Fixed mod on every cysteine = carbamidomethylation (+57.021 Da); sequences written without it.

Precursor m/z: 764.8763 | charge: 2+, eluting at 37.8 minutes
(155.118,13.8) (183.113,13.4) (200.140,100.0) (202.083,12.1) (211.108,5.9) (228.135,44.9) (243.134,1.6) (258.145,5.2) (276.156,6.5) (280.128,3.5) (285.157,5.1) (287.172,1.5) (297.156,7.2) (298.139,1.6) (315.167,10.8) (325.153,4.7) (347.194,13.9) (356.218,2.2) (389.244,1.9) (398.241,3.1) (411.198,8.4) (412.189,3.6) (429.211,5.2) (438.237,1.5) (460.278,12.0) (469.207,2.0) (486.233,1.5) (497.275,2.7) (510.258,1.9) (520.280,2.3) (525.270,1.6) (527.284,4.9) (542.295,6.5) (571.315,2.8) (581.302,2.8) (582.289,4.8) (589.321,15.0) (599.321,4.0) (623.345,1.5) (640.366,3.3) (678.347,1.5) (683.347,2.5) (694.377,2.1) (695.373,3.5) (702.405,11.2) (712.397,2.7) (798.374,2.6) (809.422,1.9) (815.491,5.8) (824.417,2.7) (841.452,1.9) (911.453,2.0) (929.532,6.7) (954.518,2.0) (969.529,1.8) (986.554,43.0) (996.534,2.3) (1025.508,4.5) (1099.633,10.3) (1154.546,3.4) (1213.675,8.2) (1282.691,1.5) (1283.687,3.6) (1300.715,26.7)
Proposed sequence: LNFENLDYMLEK [0.99]
Elemental formula: C69H105N15O22S
Share of listed intensity explained: 37%
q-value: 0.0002
Precursor neutral mass: 1527.738 Da
Fragment matches: y2 = 276.16, y3 = 389.24, y4 = 520.28, y5 = 683.35, y6 = 798.37, y7 = 911.45, y8 = 1025.51, y9 = 1154.55, b2 = 228.14, y2-H2O = 258.15, b2-NH3 = 211.11, b4-H2O = 486.23, a2 = 200.14
Likely also present: NISNIGNLIEIAEK (2+, m/z 764.43): b3 = 315.17, y3 = 347.19, b4 = 429.21, y4 = 460.28, b5 = 542.30, y5 = 589.32, b6 = 599.32, y6 = 702.41, y7 = 815.49, y8 = 929.53, y9 = 986.55, y12 = 1300.72

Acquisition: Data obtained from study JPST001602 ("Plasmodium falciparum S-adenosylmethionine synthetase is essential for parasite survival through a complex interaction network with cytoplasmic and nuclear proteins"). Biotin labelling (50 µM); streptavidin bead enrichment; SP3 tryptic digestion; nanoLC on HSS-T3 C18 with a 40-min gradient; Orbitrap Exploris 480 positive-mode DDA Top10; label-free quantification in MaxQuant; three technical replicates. The digesting enzyme was trypsin. The data were collected using HCD fragmentation.